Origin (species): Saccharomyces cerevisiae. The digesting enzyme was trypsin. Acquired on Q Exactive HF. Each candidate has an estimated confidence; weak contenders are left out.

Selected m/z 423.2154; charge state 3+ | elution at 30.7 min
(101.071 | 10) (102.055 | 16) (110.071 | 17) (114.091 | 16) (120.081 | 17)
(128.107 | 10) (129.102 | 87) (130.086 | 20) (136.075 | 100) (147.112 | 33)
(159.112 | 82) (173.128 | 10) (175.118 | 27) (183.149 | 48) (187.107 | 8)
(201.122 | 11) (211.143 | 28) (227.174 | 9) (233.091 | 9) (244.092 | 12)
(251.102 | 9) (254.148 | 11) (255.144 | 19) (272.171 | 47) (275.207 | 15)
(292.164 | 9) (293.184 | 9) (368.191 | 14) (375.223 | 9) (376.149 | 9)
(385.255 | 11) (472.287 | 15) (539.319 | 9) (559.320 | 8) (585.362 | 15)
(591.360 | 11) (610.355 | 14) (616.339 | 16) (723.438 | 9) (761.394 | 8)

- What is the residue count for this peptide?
  It has 11 residues.

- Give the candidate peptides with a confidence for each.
  YDPIYGSSLPR
ID confidence: almost certain, 99%

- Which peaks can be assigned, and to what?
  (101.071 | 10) [n/a] (102.055 | 16) [n/a] (110.071 | 17) [n/a] (114.091 | 16) [n/a] (120.081 | 17) [n/a]
(128.107 | 10) [n/a] (129.102 | 87) [n/a] (130.086 | 20) [n/a] (136.075 | 100) [imm Y] (147.112 | 33) [n/a]
(159.112 | 82) [n/a] (173.128 | 10) [n/a] (175.118 | 27) [y1] (183.149 | 48) [n/a] (187.107 | 8) [n/a]
(201.122 | 11) [n/a] (211.143 | 28) [n/a] (227.174 | 9) [n/a] (233.091 | 9) [n/a] (244.092 | 12) [n/a]
(251.102 | 9) [a2] (254.148 | 11) [n/a] (255.144 | 19) [y2-17] (272.171 | 47) [y2] (275.207 | 15) [n/a]
(292.164 | 9) [n/a] (293.184 | 9) [n/a] (368.191 | 14) [n/a] (375.223 | 9) [n/a] (376.149 | 9) [b3]
(385.255 | 11) [y3] (472.287 | 15) [y4] (539.319 | 9) [n/a] (559.320 | 8) [y5] (585.362 | 15) [n/a]
(591.360 | 11) [n/a] (610.355 | 14) [n/a] (616.339 | 16) [y6] (723.438 | 9) [n/a] (761.394 | 8) [y7-18]

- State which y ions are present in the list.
  y1, y2, y3, y4, y5 and y6.

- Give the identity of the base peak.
  That peak, m/z 136.075, is imm Y: the immonium ion of tyrosine.

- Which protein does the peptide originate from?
  Histone-lysine N-methyltransferase, H3 lysine-79 specific (DOT1, Q04089), residues 68 to 78.

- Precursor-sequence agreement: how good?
  Error -0.1 ppm vs. calculated m/z 423.2154.